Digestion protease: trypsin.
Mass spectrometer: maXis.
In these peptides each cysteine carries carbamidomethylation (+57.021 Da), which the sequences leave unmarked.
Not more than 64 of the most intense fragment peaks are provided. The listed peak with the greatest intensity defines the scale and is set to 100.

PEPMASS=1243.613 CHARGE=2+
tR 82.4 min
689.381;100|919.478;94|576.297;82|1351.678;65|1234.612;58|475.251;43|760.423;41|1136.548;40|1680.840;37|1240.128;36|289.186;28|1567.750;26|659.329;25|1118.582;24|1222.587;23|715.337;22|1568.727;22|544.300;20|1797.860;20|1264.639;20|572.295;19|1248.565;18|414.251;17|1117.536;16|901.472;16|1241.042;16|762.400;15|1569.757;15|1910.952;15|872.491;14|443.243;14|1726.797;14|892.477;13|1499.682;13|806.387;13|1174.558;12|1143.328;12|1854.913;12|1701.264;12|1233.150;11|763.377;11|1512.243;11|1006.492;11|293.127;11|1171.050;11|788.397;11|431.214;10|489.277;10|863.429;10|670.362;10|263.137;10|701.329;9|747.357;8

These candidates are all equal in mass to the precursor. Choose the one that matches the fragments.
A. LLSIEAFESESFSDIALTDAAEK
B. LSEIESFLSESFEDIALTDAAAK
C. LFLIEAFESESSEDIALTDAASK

Best fit: B
Match counts for b and y ions: 0 for A, 19 for B and 0 for C.

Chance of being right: 99%
Ions assigned: [(289.186, "y3"), (475.251, "y5"), (576.297, "y6"), (689.381, "y7"), (760.423, "y8"), (1264.639, "y12"), (1351.678, "y13"), (1567.750, "y15"), (1680.840, "y16"), (443.243, "b4"), (572.295, "b5"), (659.329, "b6"), (806.387, "b7"), (919.478, "b8"), (1006.492, "b9"), (1222.587, "b11"), (1726.797, "b15"), (1797.860, "b16"), (1910.952, "b17"), (788.397, "b7-H2O"), (901.472, "b8-H2O"), (1117.536, "b10-H2O"), (544.300, "a5"), (1234.612, "precursor-H2O^2+")]